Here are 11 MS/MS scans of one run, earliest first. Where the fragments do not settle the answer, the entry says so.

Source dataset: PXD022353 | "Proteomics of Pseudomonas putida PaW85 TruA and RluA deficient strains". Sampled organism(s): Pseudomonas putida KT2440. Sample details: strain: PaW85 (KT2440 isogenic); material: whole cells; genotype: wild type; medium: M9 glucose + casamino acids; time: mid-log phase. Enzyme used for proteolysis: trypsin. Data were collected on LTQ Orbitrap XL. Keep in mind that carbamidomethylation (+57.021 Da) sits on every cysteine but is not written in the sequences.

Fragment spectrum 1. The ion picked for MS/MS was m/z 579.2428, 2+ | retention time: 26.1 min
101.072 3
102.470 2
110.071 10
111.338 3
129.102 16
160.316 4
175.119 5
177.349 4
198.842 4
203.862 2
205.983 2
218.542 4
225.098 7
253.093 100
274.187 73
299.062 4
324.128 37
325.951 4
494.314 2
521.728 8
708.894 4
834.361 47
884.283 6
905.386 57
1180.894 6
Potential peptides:
- DHAGGDESDVR, probability 99%
Explained intensity: 83%
Peak annotations: 175.119 y1, 274.187 y2, 834.361 y8, 905.386 y9, 521.728 y10++, 253.093 b2, 324.128 b3, 225.098 a2, 110.071 immonium H

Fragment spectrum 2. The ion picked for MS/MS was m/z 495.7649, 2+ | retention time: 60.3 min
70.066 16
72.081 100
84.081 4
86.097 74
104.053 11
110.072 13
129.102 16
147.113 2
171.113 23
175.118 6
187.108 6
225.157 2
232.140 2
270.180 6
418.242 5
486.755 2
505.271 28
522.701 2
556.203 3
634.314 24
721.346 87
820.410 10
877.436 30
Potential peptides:
- LGVSESSVGR, probability 50%
- IGVSESSVGR, probability 50%
The sequence fits with Ile and with Leu.
Peak annotations for the leading candidate: 175.118 y1, 232.140 y2, 418.242 y4, 505.271 y5, 634.314 y6, 721.346 y7, 820.410 y8, 877.436 y9, 171.113 b2, 270.180 b3, 486.755 parent-H2O++, 187.108 internal VS, 72.081 immonium V, 86.097 immonium L/I

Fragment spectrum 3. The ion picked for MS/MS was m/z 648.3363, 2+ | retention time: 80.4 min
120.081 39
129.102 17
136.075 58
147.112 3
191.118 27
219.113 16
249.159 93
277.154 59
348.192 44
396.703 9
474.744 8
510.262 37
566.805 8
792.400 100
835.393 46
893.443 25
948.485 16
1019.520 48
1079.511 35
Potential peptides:
- YLALGMKNEEK, probability 85%
- YIALGMKNEEK, probability 10%
The sequence fits with Ile and with Leu.
Explained intensity: 64%
Peak annotations for the leading candidate: 147.112 y1, 835.393 y7, 948.485 y8, 474.744 y8++, 1019.520 y9, 510.262 y9++, 566.805 y10++, 277.154 b2, 348.192 b3, 129.102 y1-H2O, 249.159 a2, 136.075 immonium Y

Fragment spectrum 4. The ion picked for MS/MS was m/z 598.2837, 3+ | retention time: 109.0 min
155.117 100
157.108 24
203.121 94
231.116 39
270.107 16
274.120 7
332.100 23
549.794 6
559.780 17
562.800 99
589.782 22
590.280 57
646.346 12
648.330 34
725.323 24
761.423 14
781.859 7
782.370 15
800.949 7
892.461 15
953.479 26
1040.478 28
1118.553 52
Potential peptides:
- VMLCGNPEMIDETRK, probability 90%
Explained intensity: 43%
Peak annotations: 648.330 y5, 761.423 y6, 892.461 y7, 1118.553 y9, 559.780 y9++, 725.323 y12++, 781.859 y13++, 231.116 b2, 203.121 a2, 332.100 internal CGN

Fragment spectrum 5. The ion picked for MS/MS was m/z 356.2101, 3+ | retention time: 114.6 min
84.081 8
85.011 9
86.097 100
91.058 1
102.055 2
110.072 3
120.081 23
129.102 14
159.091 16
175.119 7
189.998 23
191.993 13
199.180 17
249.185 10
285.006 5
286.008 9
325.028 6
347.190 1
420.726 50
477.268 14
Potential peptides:
- IIFSGAFRR, probability 98%
Explained intensity: 64%
Peak annotations: 175.119 y1, 347.190 y6++, 420.726 y7++, 477.268 y8++, 199.180 a2, 86.097 immonium L/I, 120.081 immonium F

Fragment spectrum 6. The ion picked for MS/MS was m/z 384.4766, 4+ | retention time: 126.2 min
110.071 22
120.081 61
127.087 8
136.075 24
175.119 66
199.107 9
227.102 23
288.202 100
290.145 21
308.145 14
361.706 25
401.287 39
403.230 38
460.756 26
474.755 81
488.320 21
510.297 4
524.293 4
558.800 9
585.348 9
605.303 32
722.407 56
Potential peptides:
- ARPFIHPEVSLLR, probability 99%
Explained intensity: 76%
Peak annotations: 175.119 y1, 288.202 y2, 401.287 y3, 488.320 y4, 585.348 b5, 722.407 b6, 361.706 b6++, 474.755 b8++, 524.293 b9++, 558.800 b10-H2O++, 199.107 internal PE-CO, 227.102 internal PE, 110.071 immonium H, 120.081 immonium F

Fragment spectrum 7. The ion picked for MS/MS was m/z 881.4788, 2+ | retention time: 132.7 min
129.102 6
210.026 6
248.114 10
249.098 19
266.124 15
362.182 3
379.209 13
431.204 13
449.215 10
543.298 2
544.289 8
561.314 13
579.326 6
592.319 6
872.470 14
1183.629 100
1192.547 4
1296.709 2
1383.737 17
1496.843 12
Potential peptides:
- QHISLPPEALATTEVR, probability 90%
Explained intensity: 86%
Peak annotations: 1183.629 y11, 592.319 y11++, 1296.709 y12, 1383.737 y13, 1496.843 y14, 266.124 b2, 379.209 b3, 579.326 b5, 248.114 b2-H2O, 249.098 b2-NH3, 362.182 b3-NH3, 449.215 b4-NH3, 561.314 b5-H2O, 872.470 parent-H2O++

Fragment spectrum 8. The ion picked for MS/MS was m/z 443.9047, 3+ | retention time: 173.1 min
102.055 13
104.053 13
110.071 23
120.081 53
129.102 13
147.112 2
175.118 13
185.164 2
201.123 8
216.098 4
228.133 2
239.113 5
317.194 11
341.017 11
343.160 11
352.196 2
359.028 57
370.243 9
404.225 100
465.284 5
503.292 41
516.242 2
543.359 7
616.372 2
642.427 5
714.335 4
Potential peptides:
- VENLEELVSAAR, probability 99%
Explained intensity: 49%
Peak annotations: 175.118 y1, 317.194 y3, 404.225 y4, 503.292 y5, 616.372 y6, 343.160 b3, 714.335 b6, 201.123 a2, 228.133 internal NL, 102.055 immonium E

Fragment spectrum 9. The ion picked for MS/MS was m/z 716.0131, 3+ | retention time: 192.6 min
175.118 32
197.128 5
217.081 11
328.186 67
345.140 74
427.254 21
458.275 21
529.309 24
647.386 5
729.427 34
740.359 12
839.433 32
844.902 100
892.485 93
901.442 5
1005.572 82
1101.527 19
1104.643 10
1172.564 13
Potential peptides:
- TDQLPGFSQAFDGLDLHER, probability 90%
Explained intensity: 43%
Peak annotations: 175.118 y1, 839.433 y7, 1101.527 y9, 1172.564 y10, 844.902 y15++, 901.442 y16++, 217.081 b2, 345.140 b3

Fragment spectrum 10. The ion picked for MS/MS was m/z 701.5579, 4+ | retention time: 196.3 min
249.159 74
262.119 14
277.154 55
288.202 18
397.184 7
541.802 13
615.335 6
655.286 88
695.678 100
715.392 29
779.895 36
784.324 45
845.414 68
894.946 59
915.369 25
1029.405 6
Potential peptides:
- YLIGDDEHGWGEGVVFNMEGGCYAK, probability 60%
Peak annotations: 655.286 y6, 784.324 y7, 915.369 y8, 1029.405 y9, 277.154 b2, 249.159 a2, 262.119 internal FN

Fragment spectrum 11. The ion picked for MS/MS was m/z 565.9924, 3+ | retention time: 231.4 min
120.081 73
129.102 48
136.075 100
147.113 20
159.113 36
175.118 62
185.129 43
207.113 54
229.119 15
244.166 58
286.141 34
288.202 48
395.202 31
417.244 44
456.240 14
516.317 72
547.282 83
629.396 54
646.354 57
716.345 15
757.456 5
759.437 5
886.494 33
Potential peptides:
- IDGLVALQEQLVELR, probability 99%
Explained intensity: 37%
Peak annotations: 175.118 y1, 288.202 y2, 417.244 y3, 516.317 y4, 629.396 y5, 757.456 y6, 886.494 y7, 229.119 b2, 286.141 b3